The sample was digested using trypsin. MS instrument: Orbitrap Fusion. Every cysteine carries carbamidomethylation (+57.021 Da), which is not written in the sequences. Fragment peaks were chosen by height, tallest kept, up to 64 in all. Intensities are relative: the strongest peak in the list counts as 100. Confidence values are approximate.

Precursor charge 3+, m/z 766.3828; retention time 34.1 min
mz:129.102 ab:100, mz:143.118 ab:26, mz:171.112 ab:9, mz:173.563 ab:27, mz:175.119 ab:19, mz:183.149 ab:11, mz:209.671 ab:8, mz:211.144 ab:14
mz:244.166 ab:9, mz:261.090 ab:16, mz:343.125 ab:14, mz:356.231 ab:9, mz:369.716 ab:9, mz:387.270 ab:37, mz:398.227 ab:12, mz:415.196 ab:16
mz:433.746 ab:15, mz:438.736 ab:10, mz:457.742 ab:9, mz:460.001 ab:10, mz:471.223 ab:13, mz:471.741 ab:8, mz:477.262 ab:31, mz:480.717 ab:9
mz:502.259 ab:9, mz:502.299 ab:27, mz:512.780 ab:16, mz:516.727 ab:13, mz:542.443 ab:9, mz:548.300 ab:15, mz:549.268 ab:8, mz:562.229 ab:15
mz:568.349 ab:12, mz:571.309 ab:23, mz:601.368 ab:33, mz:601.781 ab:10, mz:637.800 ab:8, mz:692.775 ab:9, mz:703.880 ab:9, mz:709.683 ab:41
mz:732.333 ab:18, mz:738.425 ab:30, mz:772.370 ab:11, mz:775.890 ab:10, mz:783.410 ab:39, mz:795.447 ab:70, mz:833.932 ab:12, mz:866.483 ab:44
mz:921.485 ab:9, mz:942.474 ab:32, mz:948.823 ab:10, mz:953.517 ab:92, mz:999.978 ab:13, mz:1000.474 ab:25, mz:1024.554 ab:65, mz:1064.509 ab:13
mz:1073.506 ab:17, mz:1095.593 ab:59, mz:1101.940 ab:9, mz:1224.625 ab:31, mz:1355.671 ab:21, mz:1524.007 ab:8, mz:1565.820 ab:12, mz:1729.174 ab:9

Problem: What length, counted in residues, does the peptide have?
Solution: It has 22 residues.

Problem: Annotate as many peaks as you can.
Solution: 175.12 (y1 +R); 387.27 (y3 +IV); 502.30 (y4 +D); 601.37 (y5 +V); 738.43 (y6 +H); 369.72 (y6^2); 795.45 (y7 +G); 398.23 (y7^2); 866.48 (y8 +A); 433.75 (y8^2); 953.52 (y9 +S); 477.26 (y9^2); 1024.55 (y10 +A); 512.78 (y10^2); 1095.59 (y11 +A); 548.30 (y11^2); 1224.63 (y12 +E); 1355.67 (y13 +M); 1565.82 (y15 +PL); 783.41 (y15^2); 833.93 (y16^2 +T); 999.98 (y19^2 +GDC); 709.68 (y20^3 +K); 171.11 (b2 +GI); 356.23 (b4 +KG); 732.33 (b7 +DCT); 415.20 (b8^2 +P); 942.47 (b9 +L); 471.74 (b9^2); 1073.51 (b10 +M); 601.78 (b11^2 +E); 143.12 (a2); 183.15 (int(PL-28)); 211.14 (int(PL)); 261.09 (int(ME)); 1000.47 (y19^2 isotope)

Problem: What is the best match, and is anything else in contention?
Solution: GIKGDCTPLMEAASAGHVDIVR
Est. probability: 99%